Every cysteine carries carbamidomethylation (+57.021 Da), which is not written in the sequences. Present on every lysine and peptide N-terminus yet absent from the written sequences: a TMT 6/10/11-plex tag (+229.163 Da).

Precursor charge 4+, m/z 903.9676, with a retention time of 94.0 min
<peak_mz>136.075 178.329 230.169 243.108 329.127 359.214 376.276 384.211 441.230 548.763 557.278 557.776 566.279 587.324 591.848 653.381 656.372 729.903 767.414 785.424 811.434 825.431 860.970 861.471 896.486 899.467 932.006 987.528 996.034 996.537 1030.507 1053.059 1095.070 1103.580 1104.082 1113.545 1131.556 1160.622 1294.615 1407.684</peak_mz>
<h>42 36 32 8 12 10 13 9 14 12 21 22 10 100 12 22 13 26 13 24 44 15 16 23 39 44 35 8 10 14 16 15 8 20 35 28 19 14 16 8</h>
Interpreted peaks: 376.276 y1, 653.381 y3, 825.431 y5, 591.848 y6++, 656.372 y7++, 729.903 y8++, 811.434 y9++, 860.970 y10++, 896.486 y11++, 932.006 y12++, 996.034 y13++, 1053.059 y14++, 1103.580 y15++, 359.214 b1, 587.324 b3, 785.424 b5, 899.467 b6, 1030.507 b7, 1131.556 b8, 1294.615 b9, 987.528 y13-NH3++, 1095.070 y15-NH3++, 767.414 b5-H2O, 1113.545 b8-H2O, 243.108 internal NQ, 136.075 imm. Y, 230.169 tag ion, 861.471 y10++ M+1, 996.537 y13++ M+1, 1104.082 y15++ M+1
Interpretation: ELDPTNMTYITNQAAVYFEKGDYNK
P(correct): 99%
PTMs: only the fixed ones | Calculated mass: 3611.8426 Da | Explained intensity: 82% | Bonds covered: 20 of 24 | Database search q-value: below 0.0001 | Source protein: Stress-induced-phosphoprotein 1 (STIP1, P31948) | Residues: 253-277 | Organism: Homo sapiens | Order not fixed by the main ion series: L2-D3, P4-T5, G21-D22, Y23-N24

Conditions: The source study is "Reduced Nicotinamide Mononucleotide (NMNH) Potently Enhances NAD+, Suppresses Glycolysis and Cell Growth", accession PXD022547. The sample comes from Homo sapiens. Conditions of this sample: material: cultured cells. Cleavage enzyme: trypsin. Fragmentation was carried out by HCD, with Orbitrap Fusion Lumos as the instrument.